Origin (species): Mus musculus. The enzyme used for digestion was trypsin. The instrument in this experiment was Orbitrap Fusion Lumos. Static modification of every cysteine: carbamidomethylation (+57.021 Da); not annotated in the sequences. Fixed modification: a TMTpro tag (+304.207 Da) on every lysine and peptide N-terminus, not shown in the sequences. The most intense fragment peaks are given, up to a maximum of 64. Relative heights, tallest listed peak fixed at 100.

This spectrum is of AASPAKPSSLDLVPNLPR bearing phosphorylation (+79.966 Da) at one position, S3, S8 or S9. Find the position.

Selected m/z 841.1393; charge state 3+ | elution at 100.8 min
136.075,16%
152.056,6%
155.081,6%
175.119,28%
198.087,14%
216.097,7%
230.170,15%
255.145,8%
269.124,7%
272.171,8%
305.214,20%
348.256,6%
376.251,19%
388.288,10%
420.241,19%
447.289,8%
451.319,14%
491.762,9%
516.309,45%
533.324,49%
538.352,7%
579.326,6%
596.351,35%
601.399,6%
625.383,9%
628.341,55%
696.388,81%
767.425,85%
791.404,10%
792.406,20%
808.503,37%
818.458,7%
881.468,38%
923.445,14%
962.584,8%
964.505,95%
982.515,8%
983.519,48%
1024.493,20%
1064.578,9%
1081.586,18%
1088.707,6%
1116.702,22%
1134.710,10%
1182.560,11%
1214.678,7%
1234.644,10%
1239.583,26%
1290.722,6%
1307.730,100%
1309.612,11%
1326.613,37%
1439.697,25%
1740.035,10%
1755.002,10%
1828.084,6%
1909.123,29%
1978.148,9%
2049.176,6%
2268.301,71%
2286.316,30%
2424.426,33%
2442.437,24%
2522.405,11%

The assignment to S3 agrees with b6 at 1214.678, y12 at 1307.730 and y13 at 1740.035, while the assignment to S8 does not. A fit to b6 at 1214.678, y12 at 1307.730 and y13 at 1740.035 is obtained with S3 and not with S9. Position of the modification: S3. Written out: AAS[Phospho]PAKPSSLDLVPNLPR.

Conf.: firm, 99%
Identified fragments: y12 1307.73; b3-H3PO4 516.31; y7 808.50; y5 596.35; y1 175.12; b6-H3PO4 1116.70; whole tag 305.21; b1 376.25; y13 1740.04; y17-H2O²⁺ 1064.58; y2 272.17; y2-NH3 255.15; b2 447.29; b6 1214.68; b13-H3PO4 1828.08; internal-PAK 601.40; a1 348.26; y5-NH3 579.33
Probable co-eluting peptide: DLYANTVLSGGTTMYPGIADR, 3+, precursor 840.43. Ions: b2 533.32; y6 628.34; b3 696.39; b4 767.43; y7 791.40; b5 881.47; b6 982.52; b7 1081.59